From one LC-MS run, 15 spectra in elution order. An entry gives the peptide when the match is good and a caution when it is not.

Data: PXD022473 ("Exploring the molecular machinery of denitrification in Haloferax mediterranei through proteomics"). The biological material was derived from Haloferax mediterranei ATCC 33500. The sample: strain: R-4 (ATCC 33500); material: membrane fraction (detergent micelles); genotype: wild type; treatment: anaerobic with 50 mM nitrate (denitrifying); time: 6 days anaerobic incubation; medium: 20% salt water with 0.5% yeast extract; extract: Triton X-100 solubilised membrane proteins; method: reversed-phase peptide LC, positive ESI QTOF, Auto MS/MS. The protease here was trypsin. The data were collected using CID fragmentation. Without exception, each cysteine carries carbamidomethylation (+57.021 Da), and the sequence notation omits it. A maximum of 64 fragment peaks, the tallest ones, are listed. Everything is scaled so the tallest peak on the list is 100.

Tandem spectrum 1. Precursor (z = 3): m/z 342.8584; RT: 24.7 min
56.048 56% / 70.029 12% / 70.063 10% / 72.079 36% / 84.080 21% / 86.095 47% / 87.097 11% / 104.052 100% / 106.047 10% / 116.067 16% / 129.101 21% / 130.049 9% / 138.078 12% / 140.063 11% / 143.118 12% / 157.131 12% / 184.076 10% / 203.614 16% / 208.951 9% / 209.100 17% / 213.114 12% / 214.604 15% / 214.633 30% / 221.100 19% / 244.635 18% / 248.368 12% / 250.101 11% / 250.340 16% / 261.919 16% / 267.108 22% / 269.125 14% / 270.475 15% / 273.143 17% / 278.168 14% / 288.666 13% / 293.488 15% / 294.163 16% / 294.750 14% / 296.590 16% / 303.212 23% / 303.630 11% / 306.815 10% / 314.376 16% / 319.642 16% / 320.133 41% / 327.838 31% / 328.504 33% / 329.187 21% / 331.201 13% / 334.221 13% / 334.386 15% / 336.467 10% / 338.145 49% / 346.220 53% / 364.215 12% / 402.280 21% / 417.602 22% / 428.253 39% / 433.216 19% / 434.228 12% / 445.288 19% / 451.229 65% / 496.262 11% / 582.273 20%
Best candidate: EHALMVK(+43.01)R
Match probability: 90%
Next best: none close
Matched intensity: 39%
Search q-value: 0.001
Protein match: ABC transporter substrate-binding protein (oppA, I3R5P9)
Order taken from the database: E1-H2, K7-R8
Peak assignments: imm(V) at 72.08; imm(L/I) at 86.10; imm(L/I) M+1 at 87.10; imm(M) at 104.05; y3-NH3++ at 214.63; b2 at 267.11; y4++ at 288.67; b3-H2O at 320.13; b3 at 338.15; y2 at 346.22; b4-H2O at 433.22; y3 at 445.29; b4 at 451.23; b5 at 582.27

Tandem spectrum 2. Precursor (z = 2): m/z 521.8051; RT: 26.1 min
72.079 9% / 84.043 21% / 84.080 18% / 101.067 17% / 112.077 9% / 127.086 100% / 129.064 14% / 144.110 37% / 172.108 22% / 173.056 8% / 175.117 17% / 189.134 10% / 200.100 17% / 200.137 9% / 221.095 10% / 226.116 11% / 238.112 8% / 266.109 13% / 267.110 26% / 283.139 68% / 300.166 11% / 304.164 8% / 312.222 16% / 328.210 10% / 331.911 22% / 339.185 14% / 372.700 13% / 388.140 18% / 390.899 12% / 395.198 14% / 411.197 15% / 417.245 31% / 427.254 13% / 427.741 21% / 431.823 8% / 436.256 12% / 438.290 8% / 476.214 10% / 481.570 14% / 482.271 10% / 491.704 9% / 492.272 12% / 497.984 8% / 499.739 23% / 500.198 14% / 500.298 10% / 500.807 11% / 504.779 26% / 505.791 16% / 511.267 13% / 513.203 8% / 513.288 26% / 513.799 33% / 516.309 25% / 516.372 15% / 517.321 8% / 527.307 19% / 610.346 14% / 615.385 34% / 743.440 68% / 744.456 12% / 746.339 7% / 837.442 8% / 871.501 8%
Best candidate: K(+43.01)QQVVIER
Match probability: 45%
Next best: (+43.01)-KQQVVIER, probability 40%
Localization is not certain.
Peak assignments (best match): imm(V) at 72.08; imm(E-H2O) at 84.04; a1 at 144.11; y1 at 175.12; b2-NH3 at 283.14; b2 at 300.17; y2 at 304.16; b3-NH3 at 411.20; y3 at 417.25; y7-H2O++ at 427.25; y7-NH3++ at 427.74; y7++ at 436.26; p-NH3++ at 513.29; y4 at 516.31; y5 at 615.39; y6 at 743.44; y7 at 871.50

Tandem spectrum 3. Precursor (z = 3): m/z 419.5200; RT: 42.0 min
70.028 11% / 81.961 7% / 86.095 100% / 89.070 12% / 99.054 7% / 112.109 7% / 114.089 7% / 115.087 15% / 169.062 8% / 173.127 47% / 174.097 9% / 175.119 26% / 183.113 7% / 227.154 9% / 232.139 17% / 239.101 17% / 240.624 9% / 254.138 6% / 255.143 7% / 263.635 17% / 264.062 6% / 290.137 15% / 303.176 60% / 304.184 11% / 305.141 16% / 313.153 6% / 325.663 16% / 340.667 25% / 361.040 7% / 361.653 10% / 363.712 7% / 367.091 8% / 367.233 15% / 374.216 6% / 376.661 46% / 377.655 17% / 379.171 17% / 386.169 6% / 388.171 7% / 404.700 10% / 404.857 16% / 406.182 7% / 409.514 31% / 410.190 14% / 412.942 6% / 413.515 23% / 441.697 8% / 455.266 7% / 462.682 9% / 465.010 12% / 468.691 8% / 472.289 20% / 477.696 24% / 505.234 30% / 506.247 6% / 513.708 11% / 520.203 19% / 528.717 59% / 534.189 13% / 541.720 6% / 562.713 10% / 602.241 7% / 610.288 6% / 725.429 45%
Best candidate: SILGVEDSDAGR + a calcium ion in place of two protons (+37.947 Da) (site open)
Match probability: 40%
Next best: none of these, probability 60%
Peak assignments: imm(L/I) at 86.10; a2 at 173.13; y1 at 175.12; b2-H2O at 183.11; y2 at 232.14; y3 at 303.18; p-H2O+++ at 413.52; y5 at 505.23; y10-NH3++ at 520.20; y10++ at 528.72

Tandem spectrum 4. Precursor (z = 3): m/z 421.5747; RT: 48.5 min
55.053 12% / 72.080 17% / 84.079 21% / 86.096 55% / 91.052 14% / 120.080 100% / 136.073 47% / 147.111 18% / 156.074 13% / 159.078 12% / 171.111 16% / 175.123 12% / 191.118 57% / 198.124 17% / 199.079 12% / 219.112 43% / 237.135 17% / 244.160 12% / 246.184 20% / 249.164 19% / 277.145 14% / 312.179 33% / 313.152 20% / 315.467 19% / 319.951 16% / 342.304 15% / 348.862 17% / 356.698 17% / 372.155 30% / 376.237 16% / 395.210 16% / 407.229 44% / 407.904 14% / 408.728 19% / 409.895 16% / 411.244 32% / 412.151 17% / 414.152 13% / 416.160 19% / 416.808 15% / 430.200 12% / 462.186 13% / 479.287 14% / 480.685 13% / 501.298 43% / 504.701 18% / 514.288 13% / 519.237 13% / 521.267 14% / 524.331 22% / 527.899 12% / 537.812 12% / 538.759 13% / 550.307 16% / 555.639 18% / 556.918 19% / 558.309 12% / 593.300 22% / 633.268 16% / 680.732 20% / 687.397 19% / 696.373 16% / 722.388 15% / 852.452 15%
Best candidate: FASK(+43.01)VYLVHR
Match probability: 75%
Next best: (+43.01)-FASKVYLVHR, probability 10%; none of these, probability 15%
Localization is not certain.
Protein match: Thioredoxin reductase (trxB, I3R3N7)
Peak assignments (best match): imm(V) at 72.08; imm(L/I) at 86.10; imm(F) at 120.08; imm(Y) at 136.07; a2 at 191.12; b2 at 219.11; y2 at 312.18; y3 at 411.24; y7++ at 479.29; y8-NH3++ at 514.29; int. SK(+43.01)VY at 521.27; y4 at 524.33; y9++ at 558.31; y5 at 687.40; b7 at 852.45

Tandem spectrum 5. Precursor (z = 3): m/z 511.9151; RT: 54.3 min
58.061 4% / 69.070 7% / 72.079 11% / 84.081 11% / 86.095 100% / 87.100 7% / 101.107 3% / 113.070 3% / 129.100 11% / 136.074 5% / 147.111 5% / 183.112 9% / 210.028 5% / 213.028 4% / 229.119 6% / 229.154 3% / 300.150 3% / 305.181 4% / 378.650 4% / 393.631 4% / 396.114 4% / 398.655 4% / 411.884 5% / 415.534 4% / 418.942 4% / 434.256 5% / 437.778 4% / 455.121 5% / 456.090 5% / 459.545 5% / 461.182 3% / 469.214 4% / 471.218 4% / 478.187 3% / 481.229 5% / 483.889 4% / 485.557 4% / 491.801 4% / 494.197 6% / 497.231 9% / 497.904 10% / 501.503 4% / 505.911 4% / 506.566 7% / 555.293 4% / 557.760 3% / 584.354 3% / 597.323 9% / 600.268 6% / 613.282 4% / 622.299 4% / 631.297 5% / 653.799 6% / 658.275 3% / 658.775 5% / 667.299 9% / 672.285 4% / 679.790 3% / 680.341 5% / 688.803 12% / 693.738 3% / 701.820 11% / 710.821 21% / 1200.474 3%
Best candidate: IDEETVEVYTSVK with a sodium ion in place of a proton (+21.982 Da); the site is not settled
Match probability: 40%
Next best: none of these, probability 60%
Peak assignments: imm(V) at 72.08; imm(K-NH3) at 84.08; imm(L/I) at 86.10; imm(L/I) M+1 at 87.10; imm(K) at 101.11; y1-H2O at 129.10; imm(Y) at 136.07; y1 at 147.11; b2 at 229.12; y2-NH3 at 229.15; y4 at 434.26; p-H2O+++ at 505.91; y5 at 597.32; y12-H2O++ at 701.82; y12++ at 710.82

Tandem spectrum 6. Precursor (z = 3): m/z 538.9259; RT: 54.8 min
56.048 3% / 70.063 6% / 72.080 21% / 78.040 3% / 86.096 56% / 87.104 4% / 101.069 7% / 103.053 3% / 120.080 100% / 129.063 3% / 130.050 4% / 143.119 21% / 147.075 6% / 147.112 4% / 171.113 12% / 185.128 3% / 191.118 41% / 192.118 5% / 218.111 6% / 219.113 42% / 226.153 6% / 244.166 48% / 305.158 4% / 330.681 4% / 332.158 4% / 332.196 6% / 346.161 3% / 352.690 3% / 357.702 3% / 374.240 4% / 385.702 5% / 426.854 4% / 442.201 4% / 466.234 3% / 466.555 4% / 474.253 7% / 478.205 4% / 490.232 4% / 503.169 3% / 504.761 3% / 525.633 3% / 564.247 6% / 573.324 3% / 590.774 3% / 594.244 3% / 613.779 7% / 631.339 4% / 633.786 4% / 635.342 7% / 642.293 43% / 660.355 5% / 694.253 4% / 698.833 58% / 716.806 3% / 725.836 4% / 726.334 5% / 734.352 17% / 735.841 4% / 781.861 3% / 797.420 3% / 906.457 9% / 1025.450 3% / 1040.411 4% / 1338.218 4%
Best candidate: FAIGVDSDQSVTEPK and a sodium ion in place of a proton (+21.982 Da), position not fixed by the fragments
Match probability: 90%
Next best: none close
Protein match: ABC transporter (HFX_1477, I3R4M5)
Peak assignments: imm(P) at 70.06; imm(V) at 72.08; imm(L/I) at 86.10; imm(F) at 120.08; int. IG-CO at 143.12; y1 at 147.11; int. IG at 171.11; int. AI at 185.13; a2 at 191.12; b2 at 219.11; y2-H2O at 226.15; y2 at 244.17; y6++ at 330.68; b3 at 332.20; y7-H2O++ at 385.70; y4 at 474.25; y10++ at 564.25; y5 at 573.32; y11++ at 613.78; y12++ at 642.29; y6 at 660.36; y13++ at 698.83; y14-NH3++ at 725.84; y14-NH3++ M+1 at 726.33; y14++ at 734.35

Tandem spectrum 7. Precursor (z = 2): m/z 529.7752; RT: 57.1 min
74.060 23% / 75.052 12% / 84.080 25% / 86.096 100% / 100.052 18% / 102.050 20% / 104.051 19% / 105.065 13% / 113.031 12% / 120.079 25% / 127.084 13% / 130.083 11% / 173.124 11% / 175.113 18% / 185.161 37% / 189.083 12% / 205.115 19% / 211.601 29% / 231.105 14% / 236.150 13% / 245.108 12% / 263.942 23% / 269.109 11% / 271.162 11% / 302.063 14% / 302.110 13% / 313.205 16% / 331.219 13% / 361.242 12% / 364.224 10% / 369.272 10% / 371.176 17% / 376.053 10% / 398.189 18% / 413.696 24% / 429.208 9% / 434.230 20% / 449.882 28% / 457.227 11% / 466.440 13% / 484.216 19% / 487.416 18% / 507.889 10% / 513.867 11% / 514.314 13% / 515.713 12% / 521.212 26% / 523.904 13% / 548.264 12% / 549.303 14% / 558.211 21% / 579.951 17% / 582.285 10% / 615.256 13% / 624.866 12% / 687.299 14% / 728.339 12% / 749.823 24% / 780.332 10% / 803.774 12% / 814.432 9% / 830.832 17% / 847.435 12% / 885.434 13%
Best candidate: no confident match

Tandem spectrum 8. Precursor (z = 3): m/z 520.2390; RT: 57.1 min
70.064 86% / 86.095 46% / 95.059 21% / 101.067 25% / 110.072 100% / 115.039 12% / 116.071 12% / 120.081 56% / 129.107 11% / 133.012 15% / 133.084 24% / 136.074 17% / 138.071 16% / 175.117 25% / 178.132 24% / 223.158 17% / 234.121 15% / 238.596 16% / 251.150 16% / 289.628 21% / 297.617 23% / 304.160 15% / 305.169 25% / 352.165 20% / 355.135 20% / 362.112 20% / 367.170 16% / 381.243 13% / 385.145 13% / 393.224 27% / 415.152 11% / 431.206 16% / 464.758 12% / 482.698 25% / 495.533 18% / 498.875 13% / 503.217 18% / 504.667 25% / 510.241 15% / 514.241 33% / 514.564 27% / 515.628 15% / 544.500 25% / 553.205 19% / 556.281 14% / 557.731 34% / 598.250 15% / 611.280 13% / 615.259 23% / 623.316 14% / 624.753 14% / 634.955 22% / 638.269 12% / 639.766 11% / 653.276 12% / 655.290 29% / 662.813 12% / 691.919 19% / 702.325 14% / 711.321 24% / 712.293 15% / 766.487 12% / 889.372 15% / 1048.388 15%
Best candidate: HLLSAEAQDYFAR with a potassium ion in place of a proton (+37.956 Da) (unlocalised)
Match probability: 30%
Next best: none of these, probability 70%
Peak assignments: imm(L/I) at 86.10; imm(H) at 110.07; imm(F) at 120.08; imm(Y) at 136.07; y1 at 175.12; a2 at 223.16; b2 at 251.15; y5++ at 355.14; y3 at 393.22; p-H2O+++ at 514.24; p-NH3+++ at 514.56; y4 at 556.28; y10++ at 598.25; y12-H2O++ at 702.33; y12++ at 711.32

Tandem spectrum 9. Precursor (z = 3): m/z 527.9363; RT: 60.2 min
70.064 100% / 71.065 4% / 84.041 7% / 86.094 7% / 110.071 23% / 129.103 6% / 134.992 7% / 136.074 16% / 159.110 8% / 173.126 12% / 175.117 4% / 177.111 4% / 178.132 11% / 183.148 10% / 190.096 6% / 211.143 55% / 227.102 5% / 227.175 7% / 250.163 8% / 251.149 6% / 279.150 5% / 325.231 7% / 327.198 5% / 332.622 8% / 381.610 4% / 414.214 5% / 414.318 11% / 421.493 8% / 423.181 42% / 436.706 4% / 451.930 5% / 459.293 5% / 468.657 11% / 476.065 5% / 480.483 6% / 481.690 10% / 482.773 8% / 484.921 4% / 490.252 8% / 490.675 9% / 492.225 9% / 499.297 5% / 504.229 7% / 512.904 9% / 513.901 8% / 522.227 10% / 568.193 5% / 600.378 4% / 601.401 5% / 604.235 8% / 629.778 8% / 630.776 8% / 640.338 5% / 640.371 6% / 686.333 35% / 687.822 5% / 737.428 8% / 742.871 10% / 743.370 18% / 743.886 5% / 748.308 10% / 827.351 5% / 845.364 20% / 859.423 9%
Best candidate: PLLYLHPEDAEER
Match probability: 99%
Next best: none close
Matched intensity: 57%
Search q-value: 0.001
Protein match: Respiratory nitrate reductase subunit alpha (narG, I3R9M9)
Termini: one end was not made by the enzyme
Order taken from the database: Y4-L5, E8-E12
Peak assignments: imm(P) at 70.06; imm(L/I) at 86.09; imm(H) at 110.07; imm(Y) at 136.07; y1 at 175.12; a2 at 183.15; b2 at 211.14; int. PE at 227.10; int. LL at 227.18; int. LH at 251.15; int. YLH at 414.21; y7++ at 423.18; b5 at 600.38; y10++ at 629.78; y11++ at 686.33; b6 at 737.43; y12++ at 742.87; y12++ M+1 at 743.37; y6 at 748.31; y7-H2O at 827.35; y7 at 845.36

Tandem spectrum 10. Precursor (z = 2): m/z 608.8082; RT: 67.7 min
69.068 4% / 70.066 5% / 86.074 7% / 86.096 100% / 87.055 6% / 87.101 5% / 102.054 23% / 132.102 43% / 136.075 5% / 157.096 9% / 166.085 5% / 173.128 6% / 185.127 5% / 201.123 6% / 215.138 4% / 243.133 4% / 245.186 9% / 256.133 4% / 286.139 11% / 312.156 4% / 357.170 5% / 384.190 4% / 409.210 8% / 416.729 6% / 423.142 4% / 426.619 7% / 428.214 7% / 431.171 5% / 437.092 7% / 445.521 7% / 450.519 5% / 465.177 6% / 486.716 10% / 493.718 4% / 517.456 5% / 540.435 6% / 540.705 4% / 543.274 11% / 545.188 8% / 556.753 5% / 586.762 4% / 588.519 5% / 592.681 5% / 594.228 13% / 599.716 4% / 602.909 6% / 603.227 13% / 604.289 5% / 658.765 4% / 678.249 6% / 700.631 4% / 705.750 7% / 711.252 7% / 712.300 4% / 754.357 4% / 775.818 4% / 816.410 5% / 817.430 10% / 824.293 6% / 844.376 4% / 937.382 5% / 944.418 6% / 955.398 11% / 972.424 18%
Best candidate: LSNLDDANEII
Match probability: 60%
Next best: none of these, probability 40%
Peak assignments: imm(L/I) at 86.10; imm(N) at 87.06; imm(E) at 102.05; y1 at 132.10; a2 at 173.13; b2 at 201.12; y2 at 245.19; int. ANEI at 428.21; b5 at 543.27; b9-NH3 at 955.40; b9 at 972.42

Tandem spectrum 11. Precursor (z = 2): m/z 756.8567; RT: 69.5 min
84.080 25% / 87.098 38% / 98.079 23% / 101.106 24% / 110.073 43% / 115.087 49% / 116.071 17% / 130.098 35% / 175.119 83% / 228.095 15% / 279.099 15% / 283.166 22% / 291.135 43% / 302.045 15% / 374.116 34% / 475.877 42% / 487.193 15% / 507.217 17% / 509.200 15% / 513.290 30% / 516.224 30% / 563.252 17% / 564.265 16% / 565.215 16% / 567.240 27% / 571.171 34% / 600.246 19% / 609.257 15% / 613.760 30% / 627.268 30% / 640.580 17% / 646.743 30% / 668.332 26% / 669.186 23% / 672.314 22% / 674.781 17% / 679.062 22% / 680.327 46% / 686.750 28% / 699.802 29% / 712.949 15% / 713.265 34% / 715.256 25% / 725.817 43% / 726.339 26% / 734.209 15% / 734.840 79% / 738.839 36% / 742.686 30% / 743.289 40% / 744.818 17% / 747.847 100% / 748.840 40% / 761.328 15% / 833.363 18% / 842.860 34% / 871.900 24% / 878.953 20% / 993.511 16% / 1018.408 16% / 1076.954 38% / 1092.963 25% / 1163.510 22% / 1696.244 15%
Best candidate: no reliable match

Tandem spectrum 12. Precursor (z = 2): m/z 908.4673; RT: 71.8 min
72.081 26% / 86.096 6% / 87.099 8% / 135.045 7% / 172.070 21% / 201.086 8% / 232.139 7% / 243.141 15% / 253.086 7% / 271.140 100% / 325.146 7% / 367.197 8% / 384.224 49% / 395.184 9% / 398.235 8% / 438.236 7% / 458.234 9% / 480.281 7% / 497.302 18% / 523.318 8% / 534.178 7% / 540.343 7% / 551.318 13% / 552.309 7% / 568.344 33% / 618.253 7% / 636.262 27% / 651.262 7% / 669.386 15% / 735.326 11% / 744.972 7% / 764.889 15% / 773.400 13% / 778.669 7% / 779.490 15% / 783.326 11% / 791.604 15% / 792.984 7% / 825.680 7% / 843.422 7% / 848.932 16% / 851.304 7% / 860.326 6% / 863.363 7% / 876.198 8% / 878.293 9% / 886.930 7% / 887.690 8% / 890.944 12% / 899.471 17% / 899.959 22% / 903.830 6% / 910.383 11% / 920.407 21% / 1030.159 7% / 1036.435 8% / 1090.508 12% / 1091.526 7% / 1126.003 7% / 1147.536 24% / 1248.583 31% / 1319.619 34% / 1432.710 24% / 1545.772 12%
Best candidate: NGVILATGGLGQVYDHTT
Match probability: 99%
Next best: none close
Matched intensity: 65%
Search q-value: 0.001
Protein match: succinate dehydrogenase (sdhA, I3R8D5)
Termini: one end was not made by the enzyme
Order taken from the database: N1-G2, G9-L10, G11-Q12, Y14-T17
Peak assignments: imm(V) at 72.08; imm(L/I) at 86.10; b2 at 172.07; a3 at 243.14; b3 at 271.14; b4-NH3 at 367.20; b4 at 384.22; b5-NH3 at 480.28; b5 at 497.30; b6-NH3 at 551.32; b6 at 568.34; y5-H2O at 618.25; y5 at 636.26; b7 at 669.39; y6 at 735.33; y15-NH3++ at 764.89; y15++ at 773.40; b17++ at 848.93; p-NH3++ at 899.96; y8 at 920.41; y10 at 1090.51; y11 at 1147.54; y12 at 1248.58; y13 at 1319.62; y14 at 1432.71; y15 at 1545.77

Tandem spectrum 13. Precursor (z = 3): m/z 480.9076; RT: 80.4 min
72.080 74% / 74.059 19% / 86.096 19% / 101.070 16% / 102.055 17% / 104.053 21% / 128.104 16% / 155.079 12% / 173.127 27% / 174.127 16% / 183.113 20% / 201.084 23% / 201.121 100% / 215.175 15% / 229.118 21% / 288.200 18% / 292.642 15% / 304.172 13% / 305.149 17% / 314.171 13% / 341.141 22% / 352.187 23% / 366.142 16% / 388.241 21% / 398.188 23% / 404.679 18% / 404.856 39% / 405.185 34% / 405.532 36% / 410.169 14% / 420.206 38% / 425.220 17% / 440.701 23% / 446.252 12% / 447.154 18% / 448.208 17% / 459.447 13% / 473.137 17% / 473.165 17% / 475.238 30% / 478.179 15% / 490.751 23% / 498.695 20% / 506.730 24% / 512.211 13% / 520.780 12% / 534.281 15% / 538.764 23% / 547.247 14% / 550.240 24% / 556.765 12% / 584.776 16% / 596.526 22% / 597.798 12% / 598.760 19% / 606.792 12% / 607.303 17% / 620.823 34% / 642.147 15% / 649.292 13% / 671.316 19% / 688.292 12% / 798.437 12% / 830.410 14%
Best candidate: no confident match

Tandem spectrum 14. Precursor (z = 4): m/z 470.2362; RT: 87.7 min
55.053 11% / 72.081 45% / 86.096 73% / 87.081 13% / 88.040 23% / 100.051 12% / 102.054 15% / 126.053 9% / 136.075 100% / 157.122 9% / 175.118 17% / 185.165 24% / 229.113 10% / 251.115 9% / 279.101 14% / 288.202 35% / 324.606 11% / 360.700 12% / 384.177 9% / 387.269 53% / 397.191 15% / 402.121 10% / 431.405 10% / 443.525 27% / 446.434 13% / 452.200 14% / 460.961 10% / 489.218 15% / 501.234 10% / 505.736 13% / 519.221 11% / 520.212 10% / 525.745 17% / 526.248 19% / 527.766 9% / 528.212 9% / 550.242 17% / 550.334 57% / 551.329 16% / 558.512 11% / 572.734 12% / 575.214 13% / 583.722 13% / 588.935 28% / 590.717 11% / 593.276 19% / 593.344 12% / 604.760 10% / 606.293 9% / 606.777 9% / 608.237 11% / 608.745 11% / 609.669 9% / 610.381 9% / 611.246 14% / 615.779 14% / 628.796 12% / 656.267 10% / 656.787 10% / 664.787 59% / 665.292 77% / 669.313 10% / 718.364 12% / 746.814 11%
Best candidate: LVEALLDSGNYDYVLR with a potassium ion in place of a proton (+37.956 Da); the site is not settled
Match probability: 40%
Next best: none of these, probability 60%
Peak assignments: imm(V) at 72.08; imm(L/I) at 86.10; imm(D) at 88.04; imm(E) at 102.05; imm(Y) at 136.08; y1 at 175.12; a2 at 185.17; y2 at 288.20; y3 at 387.27; y8++ at 519.22; y4 at 550.33; y10-H2O++ at 611.25

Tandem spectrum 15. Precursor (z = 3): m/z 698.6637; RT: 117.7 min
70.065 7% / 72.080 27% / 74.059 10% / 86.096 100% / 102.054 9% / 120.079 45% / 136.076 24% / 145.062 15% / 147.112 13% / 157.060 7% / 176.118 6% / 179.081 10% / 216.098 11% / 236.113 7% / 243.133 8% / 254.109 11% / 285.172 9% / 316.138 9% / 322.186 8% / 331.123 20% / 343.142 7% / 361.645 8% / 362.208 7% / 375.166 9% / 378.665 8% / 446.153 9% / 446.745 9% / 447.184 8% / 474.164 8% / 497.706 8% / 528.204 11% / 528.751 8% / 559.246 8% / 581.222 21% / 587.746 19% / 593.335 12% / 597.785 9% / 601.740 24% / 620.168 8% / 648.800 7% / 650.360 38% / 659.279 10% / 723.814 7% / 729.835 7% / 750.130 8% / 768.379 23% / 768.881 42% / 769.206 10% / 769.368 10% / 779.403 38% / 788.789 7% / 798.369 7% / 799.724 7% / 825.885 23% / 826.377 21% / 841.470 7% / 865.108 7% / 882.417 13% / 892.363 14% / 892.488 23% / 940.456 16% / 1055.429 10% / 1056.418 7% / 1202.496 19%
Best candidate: SGADLDPVDYFIEGGTLFR with a sodium ion in place of a proton (+21.982 Da); the site is not settled
Match probability: 90%
Next best: none close
Protein match: A-type ATP synthase subunit C (atpC, I3R1C9)
Peak assignments: imm(P) at 70.07; imm(V) at 72.08; imm(T) at 74.06; imm(L/I) at 86.10; imm(E) at 102.05; imm(F) at 120.08; imm(Y) at 136.08; b2 at 145.06; b3 at 216.10; int. IE at 243.13; y2 at 322.19; b4 at 331.12; int. TLF at 362.21; y8++ at 446.75; b6 at 581.22; y5 at 593.34; y6 at 650.36; y7 at 779.40; y14++ at 825.89; y15++ at 882.42; b9 at 892.36; y8 at 892.49; b10 at 1055.43; b11 at 1202.50